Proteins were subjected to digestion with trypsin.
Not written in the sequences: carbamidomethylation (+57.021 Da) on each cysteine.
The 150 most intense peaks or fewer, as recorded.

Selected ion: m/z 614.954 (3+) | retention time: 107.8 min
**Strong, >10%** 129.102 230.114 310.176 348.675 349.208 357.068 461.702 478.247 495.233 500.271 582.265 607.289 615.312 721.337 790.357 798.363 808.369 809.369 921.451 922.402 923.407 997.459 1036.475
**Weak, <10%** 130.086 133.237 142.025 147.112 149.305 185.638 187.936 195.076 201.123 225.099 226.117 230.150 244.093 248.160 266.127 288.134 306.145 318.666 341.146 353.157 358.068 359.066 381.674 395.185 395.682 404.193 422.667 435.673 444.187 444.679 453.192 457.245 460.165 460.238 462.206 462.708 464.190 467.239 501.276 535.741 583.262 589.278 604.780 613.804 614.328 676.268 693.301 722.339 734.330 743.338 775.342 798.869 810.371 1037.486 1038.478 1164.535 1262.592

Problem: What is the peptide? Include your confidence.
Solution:
1. TQQHSPQDLSNEETTK (very high)

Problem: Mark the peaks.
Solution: y1 at 147.112, y2 at 248.160, y3 at 349.208, y4 at 478.247, y5 at 607.289, y6 at 721.337, y7 at 808.369, y8 at 921.451, y9 at 1036.475, y10 at 1164.535, y13++ at 743.338, b2 at 230.114, b4 at 495.233, b5 at 582.265, b7++ at 404.193, b8 at 922.402, b8++ at 461.702, b14++ at 798.363, y1-H2O at 129.102, y1-NH3 at 130.086, y2-H2O at 230.150, y4-H2O at 460.238, y5-H2O at 589.278, y13-H2O++ at 734.330, b3-NH3 at 341.146, b7-NH3 at 790.357, b7-H2O++ at 395.185, b7-NH3++ at 395.682, b8-NH3++ at 453.192, a4 at 467.239, int. LS at 201.123, int. HS at 225.099, int. PQ at 226.117, int. QD at 244.093, int. QH at 266.127, int. QHS at 353.157, int. SNEE at 460.165, b8++ isotope at 462.206, b8++ 2nd isotope at 462.708, y6 isotope at 722.339, b14++ isotope at 798.869, y7 isotope at 809.369, y7 2nd isotope at 810.371, b8 isotope at 923.407, y9 isotope at 1037.486

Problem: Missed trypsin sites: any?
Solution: None.

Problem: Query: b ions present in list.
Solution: b2, b4, b5, b7, b8 and b14.